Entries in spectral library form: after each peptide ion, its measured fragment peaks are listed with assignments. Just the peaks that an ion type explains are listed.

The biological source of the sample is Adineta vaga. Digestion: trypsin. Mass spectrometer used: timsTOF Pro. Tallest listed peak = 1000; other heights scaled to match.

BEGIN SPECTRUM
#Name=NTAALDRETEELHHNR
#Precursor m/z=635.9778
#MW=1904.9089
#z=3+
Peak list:
845.9167:1000 = y14(2+)
630.3044:948 = prec-NH3(3+)
810.3969:843 = y13(2+)
629.9751:569 = prec-H2O(3+)
563.2796:404 = y4
426.2209:324 = y3
598.2964:318 = y15(3+) M+1
597.9666:225 = y15(3+)
718.3402:195 = y11(2+)
896.4456:178 = y15(2+)
660.8266:173 = y10(2+)
774.8862:159 = y12(2+)
289.1612:156 = y2
427.2185:156 = b8-H2O(2+)
805.4064:112 = y6
269.1220:106 = b3-H2O
403.2124:89 = y6(2+)
837.4122:84 = y14-NH3(2+)
676.3588:83 = y5
615.7835:63 = b11(2+)
358.1700:62 = b4
216.0973:60 = b2
568.2815:57 = b6-H2O
801.3782:57 = y13-H2O(2+)
652.3101:49 = y10-NH3(2+)
END SPECTRUM
ID confidence: 0.99

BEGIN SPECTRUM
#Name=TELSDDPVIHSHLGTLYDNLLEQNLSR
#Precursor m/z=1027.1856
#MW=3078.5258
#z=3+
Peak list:
746.3810:1000 = y6
859.4586:929 = y7
1210.1390:882 = y21(2+)
1021.5114:805 = prec-NH3(3+)
1055.5330:689 = y18(2+)
661.2667:522 = b6
723.3520:422 = b13(2+) M+1
617.3358:412 = y5
858.4379:408 = b16(2+)
1201.6215:364 = y10
1086.5873:325 = y9
802.3966:322 = b15(2+) M+1
1111.0441:295 = b20(2+)
1021.1839:291 = prec-H2O(3+)
722.8556:285 = b13(2+)
939.9664:249 = b17(2+)
997.4814:239 = b18(2+)
528.2321:236 = b5-H2O
801.8935:236 = b15(2+)
1267.6567:225 = y22(2+)
970.4768:223 = b9
546.2435:206 = b5
1167.5825:173 = b21(2+)
445.1909:167 = internal ELSD
1232.1074:165 = b22(2+)
793.3903:164 = b15-H2O(2+) M+1
1364.6829:163 = y11
972.5491:162 = y8
1054.5139:154 = b19(2+)
874.9637:147 = y15(2+)
447.2730:142 = internal PVIH
792.8891:116 = b15-H2O(2+)
942.4854:101 = a9
END SPECTRUM
ID confidence: 0.99

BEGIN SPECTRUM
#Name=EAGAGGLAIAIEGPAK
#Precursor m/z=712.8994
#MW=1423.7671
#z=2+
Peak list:
685.3957:1000 = y7
798.4779:655 = y8
869.5124:490 = y9
1096.6331:208 = y12
425.1786:186 = b6-H2O
614.3506:178 = y6
501.2700:171 = y5
538.2649:170 = b7-H2O
982.5977:160 = y10
368.1505:130 = b5-H2O
1039.6134:128 = y11
372.2241:117 = y4
609.3033:104 = b8-H2O
483.2621:65 = y5-H2O
END SPECTRUM
ID confidence: 0.90